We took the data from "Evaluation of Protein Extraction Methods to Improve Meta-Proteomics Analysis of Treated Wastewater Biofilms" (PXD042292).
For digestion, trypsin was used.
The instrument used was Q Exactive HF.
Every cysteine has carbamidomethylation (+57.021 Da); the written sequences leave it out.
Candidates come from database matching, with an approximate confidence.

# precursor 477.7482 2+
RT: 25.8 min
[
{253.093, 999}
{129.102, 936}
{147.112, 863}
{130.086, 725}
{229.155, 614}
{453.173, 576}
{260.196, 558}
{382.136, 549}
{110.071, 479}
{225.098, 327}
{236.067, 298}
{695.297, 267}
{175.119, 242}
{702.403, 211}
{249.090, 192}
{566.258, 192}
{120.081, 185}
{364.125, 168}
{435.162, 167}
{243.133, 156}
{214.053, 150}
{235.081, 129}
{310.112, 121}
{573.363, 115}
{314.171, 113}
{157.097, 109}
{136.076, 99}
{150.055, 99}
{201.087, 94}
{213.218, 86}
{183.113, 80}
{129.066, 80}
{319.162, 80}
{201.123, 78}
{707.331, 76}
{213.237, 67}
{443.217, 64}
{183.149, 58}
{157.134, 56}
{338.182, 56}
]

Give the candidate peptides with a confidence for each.
DHEALEIK (99%)

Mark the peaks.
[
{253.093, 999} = b2
{129.102, 936} = y1-H2O
{147.112, 863} = y1
{130.086, 725} = y1-NH3
{229.155, 614} = n/a
{453.173, 576} = b4
{260.196, 558} = y2
{382.136, 549} = b3
{110.071, 479} = Imm-H
{225.098, 327} = a2
{236.067, 298} = n/a
{695.297, 267} = b6
{175.119, 242} = n/a
{702.403, 211} = y6
{249.090, 192} = n/a
{566.258, 192} = b5
{120.081, 185} = n/a
{364.125, 168} = b3-H2O
{435.162, 167} = b4-H2O
{243.133, 156} = int(LE)
{214.053, 150} = n/a
{235.081, 129} = b2-H2O
{310.112, 121} = n/a
{573.363, 115} = y5
{314.171, 113} = int(EAL)
{157.097, 109} = n/a
{136.076, 99} = n/a
{150.055, 99} = n/a
{201.087, 94} = int(EA)
{213.218, 86} = n/a
{183.113, 80} = n/a
{129.066, 80} = n/a
{319.162, 80} = n/a
{201.123, 78} = n/a
{707.331, 76} = n/a
{213.237, 67} = n/a
{443.217, 64} = n/a
{183.149, 58} = n/a
{157.134, 56} = n/a
{338.182, 56} = n/a
]

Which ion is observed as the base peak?
You are looking at b2 at m/z 253.093, which corresponds to the first 2 residues (DH), charge 1+.

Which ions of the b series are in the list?
b2, b3, b4, b5 and b6.